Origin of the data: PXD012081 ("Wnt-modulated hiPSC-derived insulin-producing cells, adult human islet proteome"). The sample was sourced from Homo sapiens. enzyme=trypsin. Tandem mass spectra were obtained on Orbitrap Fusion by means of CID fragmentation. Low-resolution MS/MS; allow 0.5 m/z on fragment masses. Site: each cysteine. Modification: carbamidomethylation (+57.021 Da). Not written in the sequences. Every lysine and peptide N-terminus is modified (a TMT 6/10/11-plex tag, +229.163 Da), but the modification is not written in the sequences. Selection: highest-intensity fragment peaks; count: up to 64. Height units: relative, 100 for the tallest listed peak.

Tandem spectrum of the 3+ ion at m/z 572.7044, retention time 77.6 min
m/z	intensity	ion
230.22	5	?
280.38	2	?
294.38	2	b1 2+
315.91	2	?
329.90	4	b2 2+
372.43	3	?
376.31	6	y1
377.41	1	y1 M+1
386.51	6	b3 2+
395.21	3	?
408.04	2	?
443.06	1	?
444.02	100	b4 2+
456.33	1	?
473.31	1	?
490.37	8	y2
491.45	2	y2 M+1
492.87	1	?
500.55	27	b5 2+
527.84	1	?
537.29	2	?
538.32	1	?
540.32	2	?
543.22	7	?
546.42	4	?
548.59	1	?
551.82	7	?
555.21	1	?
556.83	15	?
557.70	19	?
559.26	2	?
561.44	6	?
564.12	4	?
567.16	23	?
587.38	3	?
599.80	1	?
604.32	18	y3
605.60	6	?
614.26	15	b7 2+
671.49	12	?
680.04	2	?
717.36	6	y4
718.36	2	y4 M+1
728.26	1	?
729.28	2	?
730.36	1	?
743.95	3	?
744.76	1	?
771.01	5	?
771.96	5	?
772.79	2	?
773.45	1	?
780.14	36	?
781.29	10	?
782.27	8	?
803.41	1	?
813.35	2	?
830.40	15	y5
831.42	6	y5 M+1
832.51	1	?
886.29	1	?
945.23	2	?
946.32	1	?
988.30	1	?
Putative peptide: KALDLLNNK
Assignment confidence: firm, 99%
Other contenders: -
Modified residues: only the fixed ones | Elemental formula: C69[13C]12H141N16[15N]3O20 | Theoretical neutral mass: 1715.0914 Da | Matched intensity: 49% | Backbone bonds with an ion: 8 of 8 | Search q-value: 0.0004 | Protein: HEAT repeat-containing protein 1 (HEATR1, Q9H583) | Location: 1618-1626 | Species: Homo sapiens | Precursor neutral mass: 1715.091 Da | Order not shown by the fragments: none